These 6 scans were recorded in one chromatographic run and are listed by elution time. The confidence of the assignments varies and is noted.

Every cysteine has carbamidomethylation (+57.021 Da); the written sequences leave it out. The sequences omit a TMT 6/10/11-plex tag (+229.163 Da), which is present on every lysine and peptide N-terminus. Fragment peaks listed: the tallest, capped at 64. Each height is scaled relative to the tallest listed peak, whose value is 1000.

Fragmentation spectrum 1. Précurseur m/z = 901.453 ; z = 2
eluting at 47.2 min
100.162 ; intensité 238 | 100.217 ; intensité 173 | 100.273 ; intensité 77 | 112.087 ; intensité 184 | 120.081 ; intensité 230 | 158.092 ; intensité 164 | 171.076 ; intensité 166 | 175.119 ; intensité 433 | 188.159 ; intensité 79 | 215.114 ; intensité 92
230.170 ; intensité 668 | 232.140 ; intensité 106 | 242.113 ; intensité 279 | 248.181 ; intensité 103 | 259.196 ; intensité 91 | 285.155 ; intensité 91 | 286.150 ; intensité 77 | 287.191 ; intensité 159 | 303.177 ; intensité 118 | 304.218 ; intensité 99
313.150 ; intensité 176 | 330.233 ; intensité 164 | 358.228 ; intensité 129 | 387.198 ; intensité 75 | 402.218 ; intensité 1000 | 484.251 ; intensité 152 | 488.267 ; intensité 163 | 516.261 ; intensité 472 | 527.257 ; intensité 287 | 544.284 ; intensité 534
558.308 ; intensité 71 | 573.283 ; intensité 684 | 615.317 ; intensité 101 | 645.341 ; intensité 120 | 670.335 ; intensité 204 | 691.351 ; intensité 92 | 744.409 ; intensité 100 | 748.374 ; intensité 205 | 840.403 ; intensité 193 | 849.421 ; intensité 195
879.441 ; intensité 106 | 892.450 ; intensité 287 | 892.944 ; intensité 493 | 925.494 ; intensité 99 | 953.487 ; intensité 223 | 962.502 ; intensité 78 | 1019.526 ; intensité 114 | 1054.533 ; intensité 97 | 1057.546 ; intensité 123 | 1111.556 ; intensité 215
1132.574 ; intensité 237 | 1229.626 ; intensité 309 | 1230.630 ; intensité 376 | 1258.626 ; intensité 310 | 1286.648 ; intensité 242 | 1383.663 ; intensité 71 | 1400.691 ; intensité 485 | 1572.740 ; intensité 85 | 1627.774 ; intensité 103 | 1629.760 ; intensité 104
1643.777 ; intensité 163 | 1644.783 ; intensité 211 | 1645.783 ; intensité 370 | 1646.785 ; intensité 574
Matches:
- GDNGPP[Oxidation]GLTGFP[Oxidation]GAAGR (0.75)
- another sequence or form (0.25)
Annotated peaks: 112.087: Imm-R-NH3, 120.081: Imm-F, 158.092: y1-NH3, 171.076: P[Oxidation]G internal, 175.119: y1, 215.114: y2-NH3, 230.170: intact tag, 232.140: y2, 242.113: P[Oxidation]GA internal, 259.196: a1, 286.150: y3-NH3, 287.191: b1, 303.177: y3, 313.150: P[Oxidation]GAA internal, 402.218: b2, 488.267: a3, 516.261: b3, 527.257: y6-NH3, 544.284: y6, 573.283: b4, 615.317: y13²⁺, 670.335: b5, 691.351: y7, 748.374: y8, 840.403: b7, 849.421: y9, 892.450: parent-H2O²⁺, 892.944: parent-NH3²⁺, 925.494: a8, 953.487: b8, 962.502: y10, 1019.526: y11, 1054.533: b9, 1111.556: b10, 1132.574: y12, 1229.626: y13, 1230.630: a11, 1258.626: b11, 1286.648: y14, 1383.663: y15-NH3, 1400.691: y15

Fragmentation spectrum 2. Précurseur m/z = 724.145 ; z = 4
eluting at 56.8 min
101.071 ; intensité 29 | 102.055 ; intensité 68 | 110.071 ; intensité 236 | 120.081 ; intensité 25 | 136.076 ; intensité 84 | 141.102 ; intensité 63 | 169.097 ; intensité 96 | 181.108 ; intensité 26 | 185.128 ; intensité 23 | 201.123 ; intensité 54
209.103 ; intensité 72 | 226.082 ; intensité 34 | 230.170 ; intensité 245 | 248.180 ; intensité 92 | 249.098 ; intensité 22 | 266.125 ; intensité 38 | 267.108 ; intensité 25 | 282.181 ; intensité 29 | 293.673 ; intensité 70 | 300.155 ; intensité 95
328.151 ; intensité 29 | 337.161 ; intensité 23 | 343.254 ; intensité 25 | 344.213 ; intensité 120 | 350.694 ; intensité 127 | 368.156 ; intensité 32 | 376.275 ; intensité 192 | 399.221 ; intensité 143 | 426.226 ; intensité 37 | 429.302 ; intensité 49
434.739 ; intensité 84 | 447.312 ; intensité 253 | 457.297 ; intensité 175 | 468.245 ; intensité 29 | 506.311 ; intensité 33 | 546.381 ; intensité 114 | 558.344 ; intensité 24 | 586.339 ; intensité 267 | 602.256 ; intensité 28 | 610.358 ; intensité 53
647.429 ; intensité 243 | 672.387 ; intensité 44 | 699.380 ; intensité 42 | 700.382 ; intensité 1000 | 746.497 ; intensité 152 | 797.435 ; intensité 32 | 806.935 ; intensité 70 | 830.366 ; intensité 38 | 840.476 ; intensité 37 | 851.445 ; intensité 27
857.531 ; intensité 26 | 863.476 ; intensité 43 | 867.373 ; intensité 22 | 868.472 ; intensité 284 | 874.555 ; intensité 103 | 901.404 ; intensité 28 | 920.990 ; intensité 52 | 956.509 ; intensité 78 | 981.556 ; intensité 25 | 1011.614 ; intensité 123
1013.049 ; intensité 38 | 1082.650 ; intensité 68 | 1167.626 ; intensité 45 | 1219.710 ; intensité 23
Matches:
- NIENPAIADIYTEHAHQVTVAK at M+1 (0.99)
PTMs: only the fixed ones
Annotated peaks: 101.071: Imm-Q, 102.055: Imm-E, 110.071: Imm-H, 136.076: Imm-Y, 141.102: PA-CO internal, 169.097: PA internal, 181.108: HA-CO internal, 185.128: AI internal, 201.123: VT internal, 209.103: HA internal, 230.170: intact tag, 249.098: EH-H2O internal, 266.125: HQ internal, 267.108: EH internal, 282.181: PAI internal, 300.155: IAD internal, 337.161: AHQ internal, 344.213: b1, 368.156: TEH internal, 376.275: y1, 429.302: a2, 447.312: y2, 457.297: b2, 468.245: PAIAD internal, 506.311: y7²⁺, 546.381: y3, 558.344: a3, 586.339: b3, 610.358: y9²⁺, 647.429: y4, 672.387: a4, 699.380: y17³⁺, 700.382: b4, 746.497: y5, 797.435: b5, 806.935: y12²⁺, 840.476: a6, 851.445: b6-NH3, 857.531: y6-NH3, 863.476: y13²⁺, 868.472: b6, 874.555: y6, 920.990: y14²⁺, 956.509: y15²⁺, 981.556: b7, 1011.614: y7, 1013.049: y16²⁺, 1082.650: y8, 1167.626: b9, 1219.710: y9

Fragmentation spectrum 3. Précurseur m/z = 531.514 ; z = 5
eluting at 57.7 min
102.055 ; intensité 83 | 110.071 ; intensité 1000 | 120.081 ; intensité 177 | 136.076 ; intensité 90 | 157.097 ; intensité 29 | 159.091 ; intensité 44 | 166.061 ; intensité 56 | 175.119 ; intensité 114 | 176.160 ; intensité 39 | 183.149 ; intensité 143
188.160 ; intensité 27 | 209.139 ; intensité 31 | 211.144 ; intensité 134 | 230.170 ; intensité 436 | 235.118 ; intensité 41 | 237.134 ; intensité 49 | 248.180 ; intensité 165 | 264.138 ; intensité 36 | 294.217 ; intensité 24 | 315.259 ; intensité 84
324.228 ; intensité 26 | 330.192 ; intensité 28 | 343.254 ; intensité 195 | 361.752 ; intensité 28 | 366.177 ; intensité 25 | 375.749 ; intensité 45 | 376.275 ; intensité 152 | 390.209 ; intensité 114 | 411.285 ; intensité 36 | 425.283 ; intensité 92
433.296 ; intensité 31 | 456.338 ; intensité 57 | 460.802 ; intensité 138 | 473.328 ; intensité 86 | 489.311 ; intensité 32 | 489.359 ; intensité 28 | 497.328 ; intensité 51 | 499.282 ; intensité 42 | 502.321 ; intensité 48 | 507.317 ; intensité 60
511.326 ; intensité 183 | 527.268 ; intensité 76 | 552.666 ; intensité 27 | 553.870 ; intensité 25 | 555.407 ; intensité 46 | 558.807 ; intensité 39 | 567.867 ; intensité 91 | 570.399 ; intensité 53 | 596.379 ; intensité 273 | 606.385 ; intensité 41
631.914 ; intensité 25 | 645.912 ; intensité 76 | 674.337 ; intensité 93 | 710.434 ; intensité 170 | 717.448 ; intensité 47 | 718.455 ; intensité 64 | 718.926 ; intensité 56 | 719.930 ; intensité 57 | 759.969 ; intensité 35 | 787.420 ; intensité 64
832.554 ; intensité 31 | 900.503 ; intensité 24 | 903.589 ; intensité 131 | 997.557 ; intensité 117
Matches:
- KYVATLGVEVHPLIFHTNR at M+1 (0.99)
PTMs: only the fixed ones
Annotated peaks: 102.055: Imm-E, 110.071: Imm-H, 120.081: Imm-F, 136.076: Imm-Y, 157.097: GV internal, 175.119: y1, 183.149: PL-CO internal, 209.139: VH-CO internal, 211.144: PL internal, 230.170: intact tag, 235.118: HP internal, 237.134: VH internal, 264.138: y4²⁺, 294.217: b1²⁺, 324.228: PLI internal, 366.177: EVH internal, 375.749: b2²⁺, 390.209: y3, 425.283: b3²⁺, 460.802: b4²⁺, 499.282: y8²⁺, 502.321: b5-H2O²⁺, 511.326: b5²⁺, 527.268: y4, 552.666: b11³⁺, 558.807: y9-H2O²⁺, 567.867: b6²⁺, 596.379: b7²⁺, 645.912: b8²⁺, 674.337: y5, 710.434: b9²⁺, 759.969: b10²⁺, 787.420: y6, 900.503: y7, 997.557: y8

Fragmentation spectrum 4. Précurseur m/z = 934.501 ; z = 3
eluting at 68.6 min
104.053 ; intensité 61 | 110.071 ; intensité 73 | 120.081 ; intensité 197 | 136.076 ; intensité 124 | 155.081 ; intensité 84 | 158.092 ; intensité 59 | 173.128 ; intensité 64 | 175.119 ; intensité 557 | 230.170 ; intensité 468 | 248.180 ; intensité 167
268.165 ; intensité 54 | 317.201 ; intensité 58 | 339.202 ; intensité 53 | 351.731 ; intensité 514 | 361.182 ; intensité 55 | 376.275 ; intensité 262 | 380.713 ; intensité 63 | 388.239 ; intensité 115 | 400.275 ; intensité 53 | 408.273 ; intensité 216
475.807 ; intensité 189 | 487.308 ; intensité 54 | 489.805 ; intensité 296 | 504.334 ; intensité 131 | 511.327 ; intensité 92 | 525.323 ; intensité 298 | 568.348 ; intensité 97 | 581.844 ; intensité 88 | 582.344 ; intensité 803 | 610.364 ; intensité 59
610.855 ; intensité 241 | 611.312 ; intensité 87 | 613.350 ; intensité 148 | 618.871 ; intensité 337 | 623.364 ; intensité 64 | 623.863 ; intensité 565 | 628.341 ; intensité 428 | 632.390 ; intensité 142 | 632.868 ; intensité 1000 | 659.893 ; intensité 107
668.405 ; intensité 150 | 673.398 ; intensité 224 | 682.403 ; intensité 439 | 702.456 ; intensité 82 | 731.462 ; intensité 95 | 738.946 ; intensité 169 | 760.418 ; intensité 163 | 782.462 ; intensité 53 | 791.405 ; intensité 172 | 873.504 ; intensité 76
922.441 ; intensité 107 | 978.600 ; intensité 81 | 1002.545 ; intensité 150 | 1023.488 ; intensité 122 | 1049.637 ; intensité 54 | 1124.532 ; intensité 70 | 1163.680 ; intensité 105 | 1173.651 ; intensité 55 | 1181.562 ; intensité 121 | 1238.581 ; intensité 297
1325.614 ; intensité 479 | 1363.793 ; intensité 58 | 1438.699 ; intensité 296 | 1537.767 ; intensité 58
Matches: unidentified

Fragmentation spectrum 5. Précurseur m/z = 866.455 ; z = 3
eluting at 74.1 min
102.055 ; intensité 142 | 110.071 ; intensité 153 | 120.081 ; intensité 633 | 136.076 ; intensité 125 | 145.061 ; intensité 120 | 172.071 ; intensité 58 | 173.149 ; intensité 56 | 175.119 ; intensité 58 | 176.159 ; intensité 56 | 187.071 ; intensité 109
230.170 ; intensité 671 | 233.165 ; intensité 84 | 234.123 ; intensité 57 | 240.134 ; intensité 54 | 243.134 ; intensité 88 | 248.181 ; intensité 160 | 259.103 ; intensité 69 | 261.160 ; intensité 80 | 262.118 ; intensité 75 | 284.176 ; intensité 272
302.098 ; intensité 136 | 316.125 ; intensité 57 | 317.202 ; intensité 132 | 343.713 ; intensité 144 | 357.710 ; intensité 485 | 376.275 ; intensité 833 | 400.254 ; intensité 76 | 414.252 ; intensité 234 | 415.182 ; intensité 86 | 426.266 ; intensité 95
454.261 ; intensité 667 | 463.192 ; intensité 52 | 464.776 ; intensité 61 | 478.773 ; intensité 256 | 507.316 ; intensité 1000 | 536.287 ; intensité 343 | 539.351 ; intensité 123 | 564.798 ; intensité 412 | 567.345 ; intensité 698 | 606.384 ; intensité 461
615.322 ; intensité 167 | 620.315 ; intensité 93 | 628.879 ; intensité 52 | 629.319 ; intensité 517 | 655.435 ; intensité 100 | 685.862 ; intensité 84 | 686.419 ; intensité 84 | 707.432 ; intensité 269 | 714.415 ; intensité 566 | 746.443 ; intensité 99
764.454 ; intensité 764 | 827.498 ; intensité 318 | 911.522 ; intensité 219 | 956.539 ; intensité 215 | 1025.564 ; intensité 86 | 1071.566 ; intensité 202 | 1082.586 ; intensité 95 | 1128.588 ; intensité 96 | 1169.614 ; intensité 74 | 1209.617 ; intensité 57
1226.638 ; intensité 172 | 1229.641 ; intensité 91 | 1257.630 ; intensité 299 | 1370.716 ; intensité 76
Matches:
- SHLFLEDGELGSGNFGTVMK at M+1 (0.99)
PTMs: only the fixed ones
Annotated peaks: 102.055: Imm-E, 110.071: Imm-H, 120.081: Imm-F, 145.061: GS internal, 172.071: GN internal, 187.071: GE internal, 230.170: intact tag, 233.165: LF-CO internal, 234.123: NF-CO internal, 243.134: LE internal, 259.103: SGN internal, 261.160: LF internal, 262.118: NF internal, 284.176: b3²⁺, 302.098: EDG internal, 316.125: GSGN internal, 317.202: b1, 357.710: b4²⁺, 376.275: y1, 414.252: b5²⁺, 415.182: LEDG internal, 426.266: a2, 454.261: b2, 478.773: b6²⁺, 507.316: y2, 536.287: b7²⁺, 539.351: a3, 564.798: b8²⁺, 567.345: b3, 606.384: y3, 620.315: b9-H2O²⁺, 629.319: b9²⁺, 685.862: b10²⁺, 686.419: a4, 707.432: y4, 714.415: b4, 746.443: y5-H2O, 764.454: y5, 827.498: b5, 911.522: y6, 956.539: b6, 1025.564: y7, 1071.566: b7, 1082.586: y8, 1128.588: b8, 1169.614: y9, 1209.617: y10-NH3, 1226.638: y10, 1229.641: a9, 1257.630: b9, 1370.716: b10

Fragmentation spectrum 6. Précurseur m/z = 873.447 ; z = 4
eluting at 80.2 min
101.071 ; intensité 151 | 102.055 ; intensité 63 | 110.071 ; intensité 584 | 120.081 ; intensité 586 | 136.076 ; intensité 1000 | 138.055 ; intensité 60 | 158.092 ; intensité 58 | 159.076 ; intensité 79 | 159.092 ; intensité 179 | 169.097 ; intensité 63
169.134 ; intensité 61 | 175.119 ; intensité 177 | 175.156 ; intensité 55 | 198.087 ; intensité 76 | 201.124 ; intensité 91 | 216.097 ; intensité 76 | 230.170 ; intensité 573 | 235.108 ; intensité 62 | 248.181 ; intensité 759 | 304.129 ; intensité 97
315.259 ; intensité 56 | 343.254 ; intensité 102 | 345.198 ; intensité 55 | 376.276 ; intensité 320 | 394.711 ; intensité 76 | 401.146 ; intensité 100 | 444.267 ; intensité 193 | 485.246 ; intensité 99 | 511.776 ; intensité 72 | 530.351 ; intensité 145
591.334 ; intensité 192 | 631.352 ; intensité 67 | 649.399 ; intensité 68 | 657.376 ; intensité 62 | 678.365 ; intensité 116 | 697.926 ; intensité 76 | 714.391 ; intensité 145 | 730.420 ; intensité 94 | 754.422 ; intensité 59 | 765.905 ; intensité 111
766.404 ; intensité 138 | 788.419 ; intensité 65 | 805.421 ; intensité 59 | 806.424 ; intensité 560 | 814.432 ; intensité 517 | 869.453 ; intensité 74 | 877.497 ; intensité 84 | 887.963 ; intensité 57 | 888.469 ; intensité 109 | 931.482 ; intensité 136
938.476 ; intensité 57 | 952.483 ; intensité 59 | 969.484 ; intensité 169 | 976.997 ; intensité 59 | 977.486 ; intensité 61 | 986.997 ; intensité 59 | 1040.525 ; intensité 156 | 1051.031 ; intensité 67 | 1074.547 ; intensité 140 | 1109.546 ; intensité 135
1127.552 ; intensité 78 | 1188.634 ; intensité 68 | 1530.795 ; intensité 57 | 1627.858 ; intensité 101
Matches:
- LTSIDFEKDDDTNFHM[Oxidation]DFIVAASNLR at M+2 (0.55)
- another sequence or form (0.45)
Annotated peaks: 102.055: Imm-E, 110.071: Imm-H, 120.081: Imm-F, 158.092: y1-NH3, 175.119: y1, 230.170: intact tag, 315.259: a1, 343.254: b1, 631.352: y6, 730.420: y7, 754.422: b9²⁺, 869.453: b11²⁺, 976.997: b13²⁺, 1188.634: y11-CH4SO

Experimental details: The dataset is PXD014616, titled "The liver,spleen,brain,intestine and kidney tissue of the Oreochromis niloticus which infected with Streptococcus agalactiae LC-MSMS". The specimen is from Oreochromis niloticus niloticus. Nile tilapia were infected with a virulent Streptococcus agalactiae strain (HN016) or its attenuated passage-derived strain (YM001), alongside uninfected controls, to study how the pathogen causes acute meningitis. Host tissues were analysed by TMT-labelled quantitative proteomics with high-pH peptide fractionation. Experimental condition: fraction: 10. Digestion enzyme: trypsin. Measured on Q Exactive (HCD).